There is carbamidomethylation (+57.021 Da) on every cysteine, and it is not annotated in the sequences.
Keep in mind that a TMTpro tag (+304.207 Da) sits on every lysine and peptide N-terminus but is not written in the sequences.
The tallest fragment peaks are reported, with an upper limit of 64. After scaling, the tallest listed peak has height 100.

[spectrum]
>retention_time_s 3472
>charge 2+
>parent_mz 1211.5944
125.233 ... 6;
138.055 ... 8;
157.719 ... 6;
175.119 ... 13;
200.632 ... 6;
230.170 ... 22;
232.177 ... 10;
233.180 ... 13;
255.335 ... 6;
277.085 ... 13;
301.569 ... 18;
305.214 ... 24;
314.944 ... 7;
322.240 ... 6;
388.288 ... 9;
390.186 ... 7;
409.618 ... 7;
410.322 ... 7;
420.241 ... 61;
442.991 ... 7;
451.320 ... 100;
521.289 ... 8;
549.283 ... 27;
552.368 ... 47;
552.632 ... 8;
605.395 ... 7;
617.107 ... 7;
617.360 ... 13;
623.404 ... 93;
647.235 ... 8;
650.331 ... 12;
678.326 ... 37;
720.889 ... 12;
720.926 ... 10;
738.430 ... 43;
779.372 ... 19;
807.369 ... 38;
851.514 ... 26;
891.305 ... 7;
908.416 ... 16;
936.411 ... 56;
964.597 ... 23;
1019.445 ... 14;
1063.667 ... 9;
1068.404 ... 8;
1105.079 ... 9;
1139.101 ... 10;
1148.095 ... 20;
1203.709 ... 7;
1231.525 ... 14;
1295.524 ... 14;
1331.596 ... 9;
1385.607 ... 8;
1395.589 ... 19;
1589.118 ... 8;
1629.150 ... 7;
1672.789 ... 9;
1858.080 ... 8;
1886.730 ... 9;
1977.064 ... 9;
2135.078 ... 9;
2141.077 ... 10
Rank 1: DEEEEM[Oxidation]M[Oxidation]EVLLDATK
Probability: 99%
Competing matches: none
Calculated monoisotopic mass: 2421.1788 Da
Cleavages seen: 12 of 14
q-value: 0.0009
Protein: Tenascin-R (Tnr, Q05546)
Position in protein: 811-825
Order taken from the database: M6-E8
Interpreted peaks:
277.085: int. EM[Oxidation]
305.214: cleaved tag
420.241: b1+
451.320: y1+
521.289: a2+
549.283: b2+
552.368: y2+
605.395: y3-H2O+
623.404: y3+
650.331: a3+
678.326: b3+
738.430: y4+
779.372: a4+
807.369: b4+
851.514: y5+
908.416: a5+
936.411: b5+
964.597: y6+
1019.445: b6-CH4SO+
1063.667: y7+
1295.524: b8-CH4SO+

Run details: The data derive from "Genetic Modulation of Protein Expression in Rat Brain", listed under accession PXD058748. Sample origin: Rattus norvegicus. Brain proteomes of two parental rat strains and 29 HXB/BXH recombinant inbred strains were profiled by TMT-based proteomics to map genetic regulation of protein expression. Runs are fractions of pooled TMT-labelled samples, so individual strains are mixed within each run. The sample: material: whole brain. The proteins were cleaved with trypsin. Instrument: Orbitrap Fusion (fragmentation by HCD).